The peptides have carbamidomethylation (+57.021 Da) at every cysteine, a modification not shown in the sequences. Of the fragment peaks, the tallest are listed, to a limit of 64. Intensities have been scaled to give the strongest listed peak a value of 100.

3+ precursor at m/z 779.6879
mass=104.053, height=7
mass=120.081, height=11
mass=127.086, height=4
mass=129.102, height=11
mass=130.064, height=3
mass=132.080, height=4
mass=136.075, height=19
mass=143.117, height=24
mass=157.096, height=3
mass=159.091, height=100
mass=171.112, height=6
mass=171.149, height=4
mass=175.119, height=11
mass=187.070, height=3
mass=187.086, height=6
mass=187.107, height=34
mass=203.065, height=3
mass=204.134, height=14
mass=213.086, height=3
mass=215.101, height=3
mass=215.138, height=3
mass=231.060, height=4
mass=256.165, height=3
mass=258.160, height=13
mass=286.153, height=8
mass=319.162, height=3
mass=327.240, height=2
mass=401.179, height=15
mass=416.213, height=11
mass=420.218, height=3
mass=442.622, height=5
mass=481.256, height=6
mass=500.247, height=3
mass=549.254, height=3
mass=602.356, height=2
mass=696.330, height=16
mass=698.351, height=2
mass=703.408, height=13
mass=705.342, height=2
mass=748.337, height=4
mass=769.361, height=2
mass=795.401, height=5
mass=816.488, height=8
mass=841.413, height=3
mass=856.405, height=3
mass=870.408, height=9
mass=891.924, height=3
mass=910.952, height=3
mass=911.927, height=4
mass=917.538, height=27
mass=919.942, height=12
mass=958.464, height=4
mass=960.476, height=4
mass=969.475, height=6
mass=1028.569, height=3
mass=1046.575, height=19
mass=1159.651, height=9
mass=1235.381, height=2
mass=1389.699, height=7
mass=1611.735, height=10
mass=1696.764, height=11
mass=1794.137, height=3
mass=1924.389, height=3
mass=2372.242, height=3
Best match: GVIWFSDEQDMAYVFETSGR
Match confidence: probable, 90%
Could also be: -
Formula: C105H149N25O34S
Calculated monoisotopic mass: 2336.0419 Da
Mass error: -0.0 ppm
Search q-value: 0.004
Explained peaks: 175.119: y1 | 420.218: y4 | 549.254: y5 | 696.330: y6 | 795.401: y7 | 958.464: y8 | 157.096: b2 | 129.102: a2 | 104.053: immonium M | 120.081: immonium F | 136.075: immonium Y | 159.091: immonium W

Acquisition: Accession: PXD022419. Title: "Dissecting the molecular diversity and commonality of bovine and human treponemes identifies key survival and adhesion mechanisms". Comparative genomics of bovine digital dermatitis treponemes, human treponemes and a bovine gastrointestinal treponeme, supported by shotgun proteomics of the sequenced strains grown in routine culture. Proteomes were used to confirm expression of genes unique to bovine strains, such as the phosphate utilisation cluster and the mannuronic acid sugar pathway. Proteins were cut into peptides with trypsin. Source instrument: Q Exactive.